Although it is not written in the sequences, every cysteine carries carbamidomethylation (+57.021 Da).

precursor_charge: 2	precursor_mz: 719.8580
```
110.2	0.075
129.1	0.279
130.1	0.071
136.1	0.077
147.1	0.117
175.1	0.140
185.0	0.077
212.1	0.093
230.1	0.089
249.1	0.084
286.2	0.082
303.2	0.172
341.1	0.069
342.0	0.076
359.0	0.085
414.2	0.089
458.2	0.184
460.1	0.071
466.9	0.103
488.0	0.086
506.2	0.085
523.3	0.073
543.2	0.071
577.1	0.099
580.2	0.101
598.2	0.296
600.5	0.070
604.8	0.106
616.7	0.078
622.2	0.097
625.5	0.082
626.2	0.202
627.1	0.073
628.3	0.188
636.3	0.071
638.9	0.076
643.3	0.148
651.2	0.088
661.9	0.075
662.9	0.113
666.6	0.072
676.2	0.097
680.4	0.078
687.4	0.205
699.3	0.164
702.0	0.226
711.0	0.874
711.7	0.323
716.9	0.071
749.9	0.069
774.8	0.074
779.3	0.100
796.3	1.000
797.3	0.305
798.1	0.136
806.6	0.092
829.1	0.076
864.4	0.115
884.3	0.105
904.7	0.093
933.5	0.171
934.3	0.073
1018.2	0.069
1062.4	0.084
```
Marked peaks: 175.1 [y1] | 303.2 [y2] | 628.3 [y5] | 699.3 [y6] | 796.3 [y7] | 933.5 [y8] | 1062.4 [y9] | 230.1 [b2] | 506.2 [b4] | 643.3 [b5] | 286.2 [y2-NH3] | 414.2 [y3-H2O] | 341.1 [y6-H2O^2] | 212.1 [b2-H2O] | 626.2 [b5-NH3] | 711.0 [prec-H2O^2] | 711.7 [prec-NH3^2] | 110.2 [imm H] | 627.1 [b5-NH3 isotope] | 797.3 [y7 isotope]
Best hit: QTFEHPAPVEQR
Est. probability: 0.99
Runners-up: none found
Formula: C63H95N19O20
Matched intensity: 49%
Bonds covered: 8 of 11
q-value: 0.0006
From protein: ORF1 (sORF, Q8I7Q4)
Protein's organism: Drosophila melanogaster
Observed mass: 1437.701 Da
Residues whose order the peaks leave open: Q1-T2, P8-E10

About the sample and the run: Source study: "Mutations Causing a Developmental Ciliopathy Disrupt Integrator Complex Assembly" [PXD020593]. The study's record names Drosophila melanogaster and Homo sapiens. Recorded for this sample: strain: S2. Digestion: trypsin. Acquired on Orbitrap Fusion. Fragments were measured at unit resolution, so match them within 0.5 m/z.